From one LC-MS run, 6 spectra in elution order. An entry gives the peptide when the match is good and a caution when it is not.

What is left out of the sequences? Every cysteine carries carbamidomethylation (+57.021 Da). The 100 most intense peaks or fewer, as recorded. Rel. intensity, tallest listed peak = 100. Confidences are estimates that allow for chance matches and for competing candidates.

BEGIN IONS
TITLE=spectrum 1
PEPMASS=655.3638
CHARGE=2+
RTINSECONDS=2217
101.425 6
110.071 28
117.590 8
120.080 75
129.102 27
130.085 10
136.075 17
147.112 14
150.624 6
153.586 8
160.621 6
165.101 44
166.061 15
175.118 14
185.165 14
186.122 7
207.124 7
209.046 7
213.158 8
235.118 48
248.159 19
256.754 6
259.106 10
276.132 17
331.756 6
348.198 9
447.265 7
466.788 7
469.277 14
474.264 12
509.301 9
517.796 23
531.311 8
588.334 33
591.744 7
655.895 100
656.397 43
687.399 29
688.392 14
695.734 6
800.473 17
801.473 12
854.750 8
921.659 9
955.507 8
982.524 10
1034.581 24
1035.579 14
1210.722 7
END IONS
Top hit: FQPHLVGPSVTK
How sure: very high
Also possible: -
What each peak is: 120.080 [imm(F)], 235.118 [internal PH], 588.334 [y6], 687.399 [y7], 110.071 [imm(H)], 129.102 [y1-H2O], 1034.581 [y10], 517.796 [y10^2+], 248.159 [y2], 800.473 [y8], 276.132 [b2], 147.112 [y1], 1035.579 [y10 isotope], 185.165 [internal LV-CO], 469.277 [y9^2+], 801.473 [y8 isotope], 130.085 [y1-NH3], 259.106 [b2-NH3], 348.198 [internal PHL], 531.311 [y5], 213.158 [internal LV], 447.265 [internal PHLV], 207.124 [internal PH-CO]

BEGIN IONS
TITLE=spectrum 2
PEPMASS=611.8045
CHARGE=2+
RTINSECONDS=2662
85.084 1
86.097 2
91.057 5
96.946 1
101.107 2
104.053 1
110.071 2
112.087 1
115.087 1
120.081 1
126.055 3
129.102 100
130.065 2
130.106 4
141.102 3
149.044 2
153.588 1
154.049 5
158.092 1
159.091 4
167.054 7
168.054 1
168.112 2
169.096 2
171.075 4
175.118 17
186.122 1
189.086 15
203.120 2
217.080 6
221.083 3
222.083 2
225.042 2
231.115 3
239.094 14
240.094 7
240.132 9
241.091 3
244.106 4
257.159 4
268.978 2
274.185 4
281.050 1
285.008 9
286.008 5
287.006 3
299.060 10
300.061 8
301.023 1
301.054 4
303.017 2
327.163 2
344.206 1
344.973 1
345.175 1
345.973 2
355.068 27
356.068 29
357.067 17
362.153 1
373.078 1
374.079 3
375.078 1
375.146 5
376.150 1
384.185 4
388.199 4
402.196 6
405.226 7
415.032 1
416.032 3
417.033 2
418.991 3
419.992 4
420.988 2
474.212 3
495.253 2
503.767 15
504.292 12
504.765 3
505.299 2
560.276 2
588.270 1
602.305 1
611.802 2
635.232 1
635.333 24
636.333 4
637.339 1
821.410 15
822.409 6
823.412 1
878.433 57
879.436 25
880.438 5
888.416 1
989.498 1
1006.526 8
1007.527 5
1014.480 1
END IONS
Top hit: SEKGWMVMVR
How sure: very high
Also possible: -
What each peak is: 878.433 [y7], 879.436 [y7 isotope], 635.333 [y5], 175.118 [y1], 189.086 [a2], 821.410 [y6], 503.767 [y8^2+], 504.292 [y4], 1006.526 [y8], 405.226 [y3], 217.080 [b2], 822.409 [y6 isotope], 402.196 [b4], 1007.527 [y8 isotope], 375.146 [internal GWM], 880.438 [y7 2nd isotope], 388.199 [y3-NH3], 636.333 [y5 isotope], 384.185 [b4-H2O], 274.185 [y2], 257.159 [y2-NH3], 159.091 [imm(W)], 474.212 [internal GWMV], 560.276 [a5], 327.163 [b3-H2O], 101.107 [imm(K)], 495.253 [y8-NH3^2+], 611.802 [prec^2+], 505.299 [y4 isotope], 158.092 [y1-NH3], 104.053 [imm(M)], 345.175 [b3], 823.412 [y6 2nd isotope], 362.153 [internal MVM], 989.498 [y8-NH3], 637.339 [y5 2nd isotope], 588.270 [b5], 376.150 [internal GWM isotope], 112.087 [imm(R-NH3)]

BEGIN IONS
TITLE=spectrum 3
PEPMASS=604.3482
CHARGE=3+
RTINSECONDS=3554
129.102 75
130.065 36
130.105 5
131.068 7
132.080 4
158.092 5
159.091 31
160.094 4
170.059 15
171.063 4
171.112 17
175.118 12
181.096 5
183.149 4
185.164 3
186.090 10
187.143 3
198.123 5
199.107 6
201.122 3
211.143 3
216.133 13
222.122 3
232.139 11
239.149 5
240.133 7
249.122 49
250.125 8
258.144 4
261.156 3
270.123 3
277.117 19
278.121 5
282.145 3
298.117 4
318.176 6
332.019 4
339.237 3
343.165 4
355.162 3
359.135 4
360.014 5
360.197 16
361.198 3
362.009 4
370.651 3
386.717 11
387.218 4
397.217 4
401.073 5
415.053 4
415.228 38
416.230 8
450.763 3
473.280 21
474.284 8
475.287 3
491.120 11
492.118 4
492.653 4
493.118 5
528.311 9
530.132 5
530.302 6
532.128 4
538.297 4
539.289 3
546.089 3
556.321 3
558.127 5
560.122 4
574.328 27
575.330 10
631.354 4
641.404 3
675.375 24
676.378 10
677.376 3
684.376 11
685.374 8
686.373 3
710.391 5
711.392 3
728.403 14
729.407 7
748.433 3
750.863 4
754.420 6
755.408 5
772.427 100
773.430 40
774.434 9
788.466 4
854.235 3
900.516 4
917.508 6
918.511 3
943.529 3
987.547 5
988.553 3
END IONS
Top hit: QKDLAPLKEFILPGGGK
How sure: high
Also possible: -
What each peak is: 129.102 [y1-H2O], 415.228 [y5], 528.311 [y6], 416.230 [y5 isotope], 240.133 [b2-NH3], 318.176 [y4], 917.508 [y9], 239.149 [b2-H2O], 130.105 [y1-H2O isotope], 538.297 [b5-H2O], 788.466 [y8], 355.162 [b3-NH3], 918.511 [y9 isotope], 539.289 [b5-NH3], 261.156 [y3], 748.433 [b7-H2O], 641.404 [y7]

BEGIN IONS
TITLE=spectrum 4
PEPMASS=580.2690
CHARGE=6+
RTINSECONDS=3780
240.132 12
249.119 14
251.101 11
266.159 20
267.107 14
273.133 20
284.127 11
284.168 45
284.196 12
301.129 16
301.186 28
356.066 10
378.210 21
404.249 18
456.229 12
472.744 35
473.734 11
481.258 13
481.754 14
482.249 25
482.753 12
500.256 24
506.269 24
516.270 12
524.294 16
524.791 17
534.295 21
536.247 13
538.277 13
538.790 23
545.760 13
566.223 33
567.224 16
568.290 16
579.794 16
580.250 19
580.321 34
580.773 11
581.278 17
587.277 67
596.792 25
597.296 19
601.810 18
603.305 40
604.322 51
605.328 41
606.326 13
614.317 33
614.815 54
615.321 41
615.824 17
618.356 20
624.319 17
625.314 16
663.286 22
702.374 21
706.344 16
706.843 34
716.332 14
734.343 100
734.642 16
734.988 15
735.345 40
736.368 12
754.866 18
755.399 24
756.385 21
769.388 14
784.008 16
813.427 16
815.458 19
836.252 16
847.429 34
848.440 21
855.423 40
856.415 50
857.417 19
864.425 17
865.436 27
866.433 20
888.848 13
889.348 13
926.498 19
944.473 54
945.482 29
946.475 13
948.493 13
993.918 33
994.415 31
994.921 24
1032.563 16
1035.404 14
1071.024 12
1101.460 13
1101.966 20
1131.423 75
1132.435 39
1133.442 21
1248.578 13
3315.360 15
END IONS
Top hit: AFTNPLHENHQPGIYHCAGCDLPLFSSEHK
How sure: low
Also possible: -
What each peak is: 734.343 [y6], 587.277 [y5], 944.473 [y8], 284.168 [y2], 735.345 [y6 isotope], 472.744 [y8^2+], 847.429 [y7], 945.482 [y8 isotope], 848.440 [y7 isotope], 266.159 [y2-H2O], 568.290 [internal PGIYH], 716.332 [y6-H2O]

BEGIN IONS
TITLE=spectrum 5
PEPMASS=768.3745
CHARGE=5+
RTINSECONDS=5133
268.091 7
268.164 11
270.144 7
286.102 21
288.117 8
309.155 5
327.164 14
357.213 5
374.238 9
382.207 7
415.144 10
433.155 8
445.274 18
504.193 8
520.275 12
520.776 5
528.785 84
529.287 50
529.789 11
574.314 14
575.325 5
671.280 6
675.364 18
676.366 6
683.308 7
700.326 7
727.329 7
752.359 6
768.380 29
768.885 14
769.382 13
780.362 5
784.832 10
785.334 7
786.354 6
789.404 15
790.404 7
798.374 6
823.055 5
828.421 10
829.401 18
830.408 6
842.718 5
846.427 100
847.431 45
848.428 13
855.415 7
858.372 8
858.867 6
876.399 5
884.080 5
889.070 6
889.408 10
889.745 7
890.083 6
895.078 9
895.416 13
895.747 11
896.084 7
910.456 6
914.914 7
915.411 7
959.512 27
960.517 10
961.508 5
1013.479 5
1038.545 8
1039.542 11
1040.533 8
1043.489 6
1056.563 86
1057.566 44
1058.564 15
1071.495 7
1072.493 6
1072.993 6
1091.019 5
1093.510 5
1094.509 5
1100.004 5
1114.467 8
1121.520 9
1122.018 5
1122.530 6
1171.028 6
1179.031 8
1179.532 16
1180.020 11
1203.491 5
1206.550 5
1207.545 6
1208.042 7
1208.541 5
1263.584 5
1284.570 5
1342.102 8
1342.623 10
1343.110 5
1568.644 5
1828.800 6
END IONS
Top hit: DTSEAETGHAFGHLDFLKEVGDPATGVPIGNTEANLK
How sure: very high
Also possible: -
What each peak is: 846.427 [y8], 1056.563 [y10], 528.785 [y10^2+], 529.287 [y10^2+ isotope], 847.431 [y8 isotope], 1057.566 [y10 isotope], 959.512 [y9], 286.102 [b3-H2O], 445.274 [y4], 829.401 [y8-NH3], 675.364 [y6], 1179.532 [b22^2+ isotope], 789.404 [y7], 1058.564 [y10 2nd isotope], 327.164 [internal PATG], 574.314 [y5], 848.428 [y8 2nd isotope], 895.416 [b26^3+ isotope], 520.275 [y10-NH3^2+], 268.164 [internal PIG], 895.747 [b26^3+ 2nd isotope], 529.789 [y10^2+ 2nd isotope], 1039.542 [y10-NH3], 828.421 [y8-H2O], 415.144 [b4-H2O], 960.517 [y9 isotope], 784.832 [b15^2+], 895.078 [b26^3+], 1121.520 [b21^2+], 374.238 [y3], 1038.545 [y10-H2O], 1342.102 [b26^2+], 858.372 [b16^2+], 504.193 [b5], 288.117 [internal SEA], 433.155 [b4], 1179.031 [b22^2+], 785.334 [b15^2+ isotope], 382.207 [internal PIGN], 914.914 [b17^2+], 270.144 [internal PAT], 790.404 [y7 isotope], 915.411 [b17^2+ isotope], 727.329 [b14^2+], 896.084 [b26^3+ 3rd isotope], 1828.800 [b17], 858.867 [b16^2+ isotope], 1043.489 [b19^2+], 676.366 [y6 isotope], 786.354 [b22^3+], 830.408 [y8-NH3 isotope], 1568.644 [b15], 1203.491 [b12], 1122.018 [b21^2+ isotope], 520.776 [y10-NH3^2+ isotope], 357.213 [y3-NH3]

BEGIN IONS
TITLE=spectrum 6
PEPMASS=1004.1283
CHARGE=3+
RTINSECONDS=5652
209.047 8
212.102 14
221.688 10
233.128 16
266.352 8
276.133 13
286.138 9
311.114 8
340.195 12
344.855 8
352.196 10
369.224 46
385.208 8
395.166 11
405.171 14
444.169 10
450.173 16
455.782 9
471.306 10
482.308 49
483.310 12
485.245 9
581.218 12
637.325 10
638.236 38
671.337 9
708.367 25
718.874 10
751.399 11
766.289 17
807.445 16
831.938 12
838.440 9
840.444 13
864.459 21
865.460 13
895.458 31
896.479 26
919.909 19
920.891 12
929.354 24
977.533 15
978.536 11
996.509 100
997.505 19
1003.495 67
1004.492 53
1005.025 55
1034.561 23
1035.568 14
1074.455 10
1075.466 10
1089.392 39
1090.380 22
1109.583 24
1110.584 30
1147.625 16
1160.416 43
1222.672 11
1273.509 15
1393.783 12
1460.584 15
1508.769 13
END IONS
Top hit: SLIHGEAVGIGLFQEADLACYQGMCDR
How sure: very high
Also possible: -
What each peak is: 1160.416 [y9], 1089.392 [y8], 638.236 [y5], 708.367 [b7], 929.354 [y7], 1034.561 [b11], 864.459 [b9], 766.289 [y6], 1147.625 [b12], 807.445 [b8], 450.173 [y3], 1273.509 [y10], 977.533 [b10], 1035.568 [b11 isotope], 865.460 [b9 isotope], 581.218 [y4], 978.536 [b10 isotope], 395.166 [internal HGEA], 637.325 [b6], 444.169 [internal QEAD], 311.114 [y5-NH3^2+]

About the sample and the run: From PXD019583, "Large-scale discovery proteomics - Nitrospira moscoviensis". The sample is from Nitrospira moscoviensis. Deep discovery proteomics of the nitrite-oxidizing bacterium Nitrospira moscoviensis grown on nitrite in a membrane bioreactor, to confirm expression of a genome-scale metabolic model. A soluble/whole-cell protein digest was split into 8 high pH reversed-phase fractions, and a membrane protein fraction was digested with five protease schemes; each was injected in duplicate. Sample details: run type: fraction series; strain: M-1; genome: NZ_CP011801.1; material: cells; medium: NOB mineral salts medium with nitrite; setting: membrane bioreactor, steady state; extract: soluble protein fraction, high pH reversed-phase fractionated; fraction: high pH fraction 6. For digestion, trypsin was used. Instrument used: Q Exactive.